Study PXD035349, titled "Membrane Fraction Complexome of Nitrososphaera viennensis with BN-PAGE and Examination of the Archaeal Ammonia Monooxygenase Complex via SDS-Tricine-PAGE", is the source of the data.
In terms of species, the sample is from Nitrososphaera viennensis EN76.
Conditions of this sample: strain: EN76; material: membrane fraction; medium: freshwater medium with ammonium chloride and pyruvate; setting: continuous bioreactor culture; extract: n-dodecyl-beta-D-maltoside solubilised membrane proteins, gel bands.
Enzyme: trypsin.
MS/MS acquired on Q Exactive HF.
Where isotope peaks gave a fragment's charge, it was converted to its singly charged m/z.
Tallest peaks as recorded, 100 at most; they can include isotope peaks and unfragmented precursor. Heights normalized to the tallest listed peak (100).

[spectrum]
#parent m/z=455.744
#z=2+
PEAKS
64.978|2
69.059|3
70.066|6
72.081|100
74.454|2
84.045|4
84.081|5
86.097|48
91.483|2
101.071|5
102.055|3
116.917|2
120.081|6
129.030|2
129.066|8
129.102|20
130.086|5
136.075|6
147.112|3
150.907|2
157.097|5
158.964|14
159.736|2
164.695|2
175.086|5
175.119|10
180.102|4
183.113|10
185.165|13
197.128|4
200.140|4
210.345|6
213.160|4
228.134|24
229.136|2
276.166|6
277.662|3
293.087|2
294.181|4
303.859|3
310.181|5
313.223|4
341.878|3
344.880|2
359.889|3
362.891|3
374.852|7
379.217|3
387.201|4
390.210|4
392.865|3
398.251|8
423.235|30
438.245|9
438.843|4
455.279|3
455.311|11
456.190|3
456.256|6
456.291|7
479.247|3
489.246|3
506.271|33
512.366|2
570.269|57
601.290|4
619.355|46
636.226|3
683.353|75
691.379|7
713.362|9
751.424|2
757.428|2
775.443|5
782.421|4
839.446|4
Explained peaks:
* 175.119 = y1+
* 276.166 = y2+
* 423.235 = y3+
* 570.269 = y4+
* 683.353 = y5+
* 782.421 = y6+
* 839.446 = y7+
* 129.066 = b2+
* 228.134 = b3+
* 506.271 = y4-CH4SO+
* 619.355 = y5-CH4SO+
* 775.443 = y7-CH4SO+
* 101.071 = a2+
* 200.140 = a3+
* 129.102 = int. GV-CO
* 157.097 = int. GV
* 185.165 = int. VI-CO
* 213.160 = int. VI
* 72.081 = V immonium
* 86.097 = L/I immonium
* 120.081 = F immonium
* 229.136 = b3+ M+1
Best match: AGVIM(ox)FTR (near certain)
Modified residues: oxidation on M5
Bond coverage: 7 of 7
Protein match: 3-oxoacyl-(Acyl-carrier-protein) reductase (fabG, A0A060HK75)
Location: 163-170
Taxon: Nitrososphaera viennensis
Order not shown by the fragments: none